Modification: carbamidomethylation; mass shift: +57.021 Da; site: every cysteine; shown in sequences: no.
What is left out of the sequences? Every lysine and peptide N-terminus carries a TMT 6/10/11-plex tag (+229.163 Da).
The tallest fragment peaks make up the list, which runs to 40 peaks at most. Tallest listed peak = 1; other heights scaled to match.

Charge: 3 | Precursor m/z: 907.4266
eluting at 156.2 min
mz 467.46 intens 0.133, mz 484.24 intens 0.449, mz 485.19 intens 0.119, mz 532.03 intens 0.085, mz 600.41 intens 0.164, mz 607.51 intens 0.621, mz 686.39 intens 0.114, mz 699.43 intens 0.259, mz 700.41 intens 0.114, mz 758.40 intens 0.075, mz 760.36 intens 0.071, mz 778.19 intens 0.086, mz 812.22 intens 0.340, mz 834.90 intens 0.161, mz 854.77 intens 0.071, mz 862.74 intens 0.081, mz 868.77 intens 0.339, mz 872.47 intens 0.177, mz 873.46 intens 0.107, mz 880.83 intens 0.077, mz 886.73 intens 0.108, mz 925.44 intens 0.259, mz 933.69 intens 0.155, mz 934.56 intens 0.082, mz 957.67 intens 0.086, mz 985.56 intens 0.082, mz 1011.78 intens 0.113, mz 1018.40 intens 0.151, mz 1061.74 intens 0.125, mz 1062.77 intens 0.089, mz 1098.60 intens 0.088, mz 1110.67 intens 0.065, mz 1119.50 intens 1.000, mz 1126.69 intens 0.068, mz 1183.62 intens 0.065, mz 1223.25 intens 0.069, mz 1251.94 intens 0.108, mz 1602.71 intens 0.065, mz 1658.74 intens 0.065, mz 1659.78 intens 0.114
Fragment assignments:
m/z 484.24: y4+
m/z 686.39: y6+ +SD
m/z 872.47: y7+ +W
m/z 985.56: y8+ +L
m/z 1098.60: y9+ +L
m/z 607.51: y10++ +D
m/z 1658.74: y14+
m/z 1011.78: y17++ +PHE
m/z 600.41: b3+ +LQE
m/z 699.43: b4+ +V
m/z 933.69: b6+ +PH
m/z 467.46: b6++
m/z 532.03: b7++ +E
m/z 812.22: b12++
m/z 868.77: b13++ +L
m/z 925.44: b14++ +L
m/z 1018.40: b15++ +W
m/z 1061.74: b16++ +S
m/z 1119.50: b17++ or b8+
m/z 485.19: y4+ isotope
m/z 700.41: b4+ isotope
m/z 873.46: y7+ isotope
m/z 934.56: b6+ isotope
Interpretation: LQEVPHEGPMCDLLWSDPDD[Dehydrated]R
Estimated confidence: 40%
Alternative assignments: LQEVPHEGPMCDLLWSDPD[Dehydrated]DR - 40%

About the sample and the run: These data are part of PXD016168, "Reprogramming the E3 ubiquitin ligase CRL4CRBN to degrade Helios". organism=Homo sapiens. Recorded for this sample: run type: fraction series; strain: Jurkat; material: cells; health: T-cell acute lymphoblastic leukemia cell line; time: 4 hours; tmt channels: vehicle (DMSO) x3, ALV1 1 µM, ALV2 1 µM; fraction: 17. Digest: trypsin. Measured on Orbitrap Fusion Lumos (CID). The fragment scans are low resolution (about ±0.5 m/z).